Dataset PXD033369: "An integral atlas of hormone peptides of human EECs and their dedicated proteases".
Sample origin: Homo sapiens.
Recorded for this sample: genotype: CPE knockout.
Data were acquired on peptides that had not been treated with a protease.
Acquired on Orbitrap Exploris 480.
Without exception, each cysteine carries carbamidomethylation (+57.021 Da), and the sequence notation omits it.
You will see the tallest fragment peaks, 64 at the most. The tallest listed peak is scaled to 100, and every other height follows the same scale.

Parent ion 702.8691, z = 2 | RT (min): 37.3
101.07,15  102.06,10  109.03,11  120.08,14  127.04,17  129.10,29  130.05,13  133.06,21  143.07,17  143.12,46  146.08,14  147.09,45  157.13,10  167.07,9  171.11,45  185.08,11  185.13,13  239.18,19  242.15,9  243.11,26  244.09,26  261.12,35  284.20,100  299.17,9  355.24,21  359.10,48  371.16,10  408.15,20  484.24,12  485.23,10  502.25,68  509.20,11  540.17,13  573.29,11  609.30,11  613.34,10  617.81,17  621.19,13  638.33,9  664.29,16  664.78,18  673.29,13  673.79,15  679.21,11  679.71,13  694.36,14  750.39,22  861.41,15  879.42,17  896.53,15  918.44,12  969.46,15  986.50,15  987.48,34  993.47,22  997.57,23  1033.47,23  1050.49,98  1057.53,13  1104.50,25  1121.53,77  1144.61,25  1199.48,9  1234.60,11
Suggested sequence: GLLAGNEKLTM(ox)QN
Match confidence: probable, 90%
Close rivals: nothing close
Elemental formula: C58H101N17O21S
Monoisotopic mass: 1403.7079 Da
Precursor error: +11.2 ppm
Intensity explained: 60%
Backbone bonds with an ion: 10 of 12
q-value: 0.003
Organism: Homo sapiens
Labelled peaks: 133.06 (y1) | 261.12 (y2) | 408.15 (y3) | 509.20 (y4) | 750.39 (y6) | 879.42 (y7) | 993.47 (y8) | 1050.49 (y9) | 1121.53 (y10) | 1234.60 (y11) | 617.81 (y11(2+)) | 171.11 (b2) | 284.20 (b3) | 355.24 (b4) | 896.53 (b9) | 997.57 (b10) | 1144.61 (b11) | 243.11 (y2-18) | 244.09 (y2-17) | 861.41 (y7-18) | 986.50 (y9-64) | 1033.47 (y9-17) | 1057.53 (y10-64) | 1104.50 (y10-17) | 609.30 (y11-17(2+)) | 143.12 (a2) | 694.36 (parent-17(2+)) | 157.13 (int(LA-28)) | 185.13 (int(LA)) | 242.15 (int(LAG)) | 101.07 (Imm-Q) | 102.06 (Imm-E)